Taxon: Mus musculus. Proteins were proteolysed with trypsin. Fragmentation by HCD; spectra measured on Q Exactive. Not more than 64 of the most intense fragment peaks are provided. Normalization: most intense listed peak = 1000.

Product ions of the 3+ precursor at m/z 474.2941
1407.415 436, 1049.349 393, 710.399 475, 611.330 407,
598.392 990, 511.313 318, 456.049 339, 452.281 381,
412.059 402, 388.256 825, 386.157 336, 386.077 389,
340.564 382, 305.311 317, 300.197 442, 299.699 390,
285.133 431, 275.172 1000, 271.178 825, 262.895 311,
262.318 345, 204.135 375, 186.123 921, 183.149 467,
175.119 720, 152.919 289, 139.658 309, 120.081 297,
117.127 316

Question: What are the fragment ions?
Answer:
204.135: y2 +GK
275.172: y3 +A
388.256: y4 +L
598.392: y6 +PL
299.699: y6(2+)
611.330: b5
710.399: b6 +V
186.123: a2
285.133: internal FH
120.081: Imm-F

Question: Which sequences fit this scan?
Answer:
1. NVFHLVLPLLAGK [0.99]

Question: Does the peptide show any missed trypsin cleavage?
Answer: The peptide contains none.

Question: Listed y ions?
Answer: y2, y3, y4 and y6.

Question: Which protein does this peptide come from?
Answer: Nuclear exosome regulator NRDE2 (Nrde2, Q80XC6), residues 724 to 736.